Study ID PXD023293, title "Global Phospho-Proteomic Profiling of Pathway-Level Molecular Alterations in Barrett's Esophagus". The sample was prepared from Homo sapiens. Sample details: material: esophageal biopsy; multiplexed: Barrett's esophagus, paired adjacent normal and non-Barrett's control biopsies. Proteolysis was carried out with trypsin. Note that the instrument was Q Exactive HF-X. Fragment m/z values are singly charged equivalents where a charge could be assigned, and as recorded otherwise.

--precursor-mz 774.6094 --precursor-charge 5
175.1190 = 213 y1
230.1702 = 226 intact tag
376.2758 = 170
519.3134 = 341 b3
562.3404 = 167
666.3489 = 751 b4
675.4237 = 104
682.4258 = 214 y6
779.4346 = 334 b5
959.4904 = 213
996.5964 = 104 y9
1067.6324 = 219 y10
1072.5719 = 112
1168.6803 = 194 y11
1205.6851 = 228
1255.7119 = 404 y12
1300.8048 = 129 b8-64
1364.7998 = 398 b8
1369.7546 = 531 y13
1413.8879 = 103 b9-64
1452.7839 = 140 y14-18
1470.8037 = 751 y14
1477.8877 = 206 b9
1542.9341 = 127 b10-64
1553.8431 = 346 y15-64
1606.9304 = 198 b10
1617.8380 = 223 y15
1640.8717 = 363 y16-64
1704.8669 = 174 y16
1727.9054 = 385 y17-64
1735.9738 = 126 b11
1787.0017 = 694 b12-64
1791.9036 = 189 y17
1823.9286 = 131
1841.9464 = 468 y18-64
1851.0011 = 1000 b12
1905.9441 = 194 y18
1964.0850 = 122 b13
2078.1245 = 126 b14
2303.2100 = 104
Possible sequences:
- [+229.1629]-AFAM[+15.9949]IIDK[+229.1629]LEEDINSSM[+15.9949]TNSTAASRPPVTLR	confident, 99%
PTMs: a TMT 6/10/11-plex tag on the N-terminus, oxidation on M4, a TMT 6/10/11-plex tag on K8 and oxidation on M17; Theoretical neutral mass: 3868.0116 Da; Explained intensity: 89%; Bonds covered: 20 of 30; Protein match: Poly(rC)-binding protein 1 (PCBP1, Q15365); Protein positions: 71-101; Measured neutral mass: 3868.011 Da